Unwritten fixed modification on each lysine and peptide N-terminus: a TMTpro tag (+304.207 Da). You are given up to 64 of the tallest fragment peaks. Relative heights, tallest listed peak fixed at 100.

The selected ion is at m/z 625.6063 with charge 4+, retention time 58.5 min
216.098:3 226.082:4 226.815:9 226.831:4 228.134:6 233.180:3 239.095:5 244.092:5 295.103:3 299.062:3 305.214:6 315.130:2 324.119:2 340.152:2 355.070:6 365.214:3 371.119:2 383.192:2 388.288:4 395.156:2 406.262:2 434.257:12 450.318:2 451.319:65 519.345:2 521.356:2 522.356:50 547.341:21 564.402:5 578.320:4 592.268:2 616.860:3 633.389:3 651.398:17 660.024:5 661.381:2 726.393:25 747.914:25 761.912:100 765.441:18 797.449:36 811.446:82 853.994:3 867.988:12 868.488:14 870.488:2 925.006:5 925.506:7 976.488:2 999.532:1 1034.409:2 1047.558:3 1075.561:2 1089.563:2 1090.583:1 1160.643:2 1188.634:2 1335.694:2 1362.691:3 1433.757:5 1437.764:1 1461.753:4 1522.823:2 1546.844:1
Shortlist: {"ELPPEERPAAGAVINEAK": 0.99}
Chemical formula: C98[13C]14H185N25[15N]4O34
Theoretical neutral mass: 2498.3990 Da
Matched intensity: 75%
Cleavages seen: 12 of 17
Measured neutral mass: 2498.396 Da
Stretches of unproven order: P3-E5, P8-G11
Interpreted peaks: 216.098 (int. NE-CO) | 226.082 (int. NE-H2O) | 228.134 (int. IN) | 244.092 (int. NE) | 305.214 (whole tag) | 315.130 (int. NEA) | 406.262 (a1) | 434.257 (b1) | 451.319 (y1) | 519.345 (a2) | 522.356 (y2) | 547.341 (b2) | 578.320 (b7++) | 633.389 (y3-H2O) | 651.398 (y3) | 726.393 (b11++) | 761.912 (b12++) | 765.441 (y4) | 811.446 (b13++) | 867.988 (b14++) | 868.488 (b14++ M+1) | 870.488 (b5) | 925.006 (b15++) | 925.506 (b15++ M+1) | 999.532 (b6) | 1433.757 (b11-H2O) | 1522.823 (b12)

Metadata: For digestion, trypsin was used. Instrument = Orbitrap Fusion Lumos.